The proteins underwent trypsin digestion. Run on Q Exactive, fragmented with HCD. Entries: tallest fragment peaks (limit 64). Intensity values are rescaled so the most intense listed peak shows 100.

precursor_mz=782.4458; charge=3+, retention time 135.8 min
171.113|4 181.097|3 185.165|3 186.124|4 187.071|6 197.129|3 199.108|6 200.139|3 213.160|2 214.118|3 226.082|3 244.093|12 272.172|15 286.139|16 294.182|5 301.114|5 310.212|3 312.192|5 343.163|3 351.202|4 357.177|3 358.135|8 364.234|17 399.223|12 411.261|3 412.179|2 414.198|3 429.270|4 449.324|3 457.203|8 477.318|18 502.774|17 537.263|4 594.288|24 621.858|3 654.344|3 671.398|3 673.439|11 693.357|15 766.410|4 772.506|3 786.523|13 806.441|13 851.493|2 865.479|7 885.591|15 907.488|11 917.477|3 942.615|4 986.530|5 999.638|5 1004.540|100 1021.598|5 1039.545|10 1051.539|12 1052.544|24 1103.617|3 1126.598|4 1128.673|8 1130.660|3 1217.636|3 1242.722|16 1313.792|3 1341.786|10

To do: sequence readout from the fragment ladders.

The uncharged mass of the precursor at m/z 782.4458 (3+) is 2344.316 Da.

From a start of water plus a proton (19.018), the y ions read from the C-terminal end:
y2 294.182: +275.164 = a gap that could be F + K
y3 351.202: +57.020 = G
y? 537.263: +186.061 = a gap that could be W, or A + D, or E + G
y? 594.288: +57.025 = G
y? 693.357: +99.069 = V
y? 806.441: +113.084 = L/I
y? 907.488: +101.047 = T
y? 1004.540: +97.052 = P
y? 1103.617: +99.077 = V
Last y ion to MH+: 1241.71 = a gap, left open

b series, read from the N-terminus, starting from a proton (1.007):
b? 364.234: +363.227 = a gap, left open
b? 477.318: +113.084 = L/I
b? 673.439: +196.121 = a gap that could be P + V
b? 786.523: +113.084 = L/I
b? 885.591: +99.068 = V
b? 942.615: +57.024 = G
b? 999.638: +57.023 = G
b? 1128.673: +129.035 = E
b? 1242.722: +114.049 = N
b? 1341.786: +99.064 = V

Result: [363.227 Da]L[196.121 Da]LVGGENVPTLVG[186.061 Da]G[275.164 Da], incomplete where a mass is shown. Mass does not tell L from I, so L stands for either.

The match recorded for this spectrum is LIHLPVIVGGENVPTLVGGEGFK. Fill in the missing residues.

363.227 = LIH (calculated 363.227)
196.121 = PV (calculated 196.121)
186.061 = GE (calculated 186.064)
275.164 = FK (calculated 275.163)
Total: 2344.315 Da calculated, 2344.316 Da from the precursor.

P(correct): 99%
Annotation:
1004.540	y10
594.288	y6
477.318	b4
502.774	y10²⁺
364.234	b3
1242.722	b12
693.357	y7
885.591	b8
786.523	b7
806.441	y8
244.093	internal EN
907.488	y9
673.439	b6
1341.786	b13
358.135	internal GGEN
1128.673	b11
187.071	internal GE
199.108	internal PT
301.114	internal GEN
294.182	y2
986.530	y10-H2O
312.192	internal PTL
999.638	b10
171.113	internal PT-CO
351.202	y3
186.124	internal NV-CO
942.615	b9
537.263	y5
671.398	b13²⁺
181.097	internal PT-H2O
214.118	internal NV
449.324	a4
185.165	internal VI-CO
1313.792	a13
226.082	internal EN-H2O
197.129	internal PV
343.163	internal ENV
310.212	internal LPV
411.261	internal VPTL
621.858	b12²⁺
1103.617	y11
213.160	internal VI